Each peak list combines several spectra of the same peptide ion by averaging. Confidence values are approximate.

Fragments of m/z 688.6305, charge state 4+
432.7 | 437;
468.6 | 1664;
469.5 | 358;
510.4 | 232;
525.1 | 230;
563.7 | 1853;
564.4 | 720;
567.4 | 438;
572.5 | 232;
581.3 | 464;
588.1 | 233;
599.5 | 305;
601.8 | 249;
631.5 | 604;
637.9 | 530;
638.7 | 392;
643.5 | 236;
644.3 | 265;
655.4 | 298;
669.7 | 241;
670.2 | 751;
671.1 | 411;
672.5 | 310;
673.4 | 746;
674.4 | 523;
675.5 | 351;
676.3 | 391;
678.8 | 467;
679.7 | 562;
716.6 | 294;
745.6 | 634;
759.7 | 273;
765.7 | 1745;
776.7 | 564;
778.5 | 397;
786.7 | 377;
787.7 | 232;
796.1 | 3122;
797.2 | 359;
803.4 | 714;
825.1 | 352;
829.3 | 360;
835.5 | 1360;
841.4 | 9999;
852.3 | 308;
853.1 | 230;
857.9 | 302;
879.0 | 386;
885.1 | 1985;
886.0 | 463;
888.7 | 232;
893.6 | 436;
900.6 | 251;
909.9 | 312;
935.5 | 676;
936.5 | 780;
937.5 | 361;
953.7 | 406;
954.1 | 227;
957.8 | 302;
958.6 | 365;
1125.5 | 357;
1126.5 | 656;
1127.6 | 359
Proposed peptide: VMNIFLKDSITTWEILAVSLSDKK
Conf.: 0.99
Mods: none | Formula: C126H207N29O37S | Calculated monoisotopic mass: 2750.4928 Da | Bond coverage: 4 of 23 | Protein match: Complement C3 (C3, P01026) | Taxon: Rattus norvegicus
Interpreted peaks:
841.4 y22 3+
796.1 y14 2+
885.1 y23 3+
765.7 y20 3+
835.5 y22-H2O 3+ or y22-NH3 3+

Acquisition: Material from Rattus norvegicus was analysed. Tandem mass spectra were obtained by CID. Fragment masses are of low resolution, good to about 0.5 m/z.